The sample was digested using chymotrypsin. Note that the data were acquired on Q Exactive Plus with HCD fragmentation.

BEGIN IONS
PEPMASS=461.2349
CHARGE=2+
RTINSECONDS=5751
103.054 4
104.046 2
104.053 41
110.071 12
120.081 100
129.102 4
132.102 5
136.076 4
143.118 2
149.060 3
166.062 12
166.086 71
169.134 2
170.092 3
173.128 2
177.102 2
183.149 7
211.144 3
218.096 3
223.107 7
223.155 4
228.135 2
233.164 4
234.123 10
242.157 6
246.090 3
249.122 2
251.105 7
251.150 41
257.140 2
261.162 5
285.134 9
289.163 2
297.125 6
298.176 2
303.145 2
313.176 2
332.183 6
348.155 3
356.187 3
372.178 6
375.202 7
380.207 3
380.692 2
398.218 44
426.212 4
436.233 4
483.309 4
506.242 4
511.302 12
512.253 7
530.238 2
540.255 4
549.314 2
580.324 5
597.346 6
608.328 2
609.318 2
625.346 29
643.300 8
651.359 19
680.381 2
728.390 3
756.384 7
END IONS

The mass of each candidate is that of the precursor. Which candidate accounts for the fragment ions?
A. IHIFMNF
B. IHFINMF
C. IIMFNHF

B, namely IHFINMF.

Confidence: 98%
Identified fragments: 104.053 imm M | 110.071 imm H | 120.081 imm F | 166.086 y1 | 218.096 internal NM-CO | 223.155 a2 | 228.135 internal IN | 246.090 internal NM | 251.150 b2 | 257.140 internal HF-CO | 285.134 internal HF | 297.125 y2 | 313.176 b5 2+ | 375.202 internal FIN | 380.207 b3-H2O | 398.218 b3 | 483.309 a4 | 506.242 y4-H2O | 511.302 b4 | 597.346 a5 | 625.346 b5 | 728.390 a6 | 756.384 b6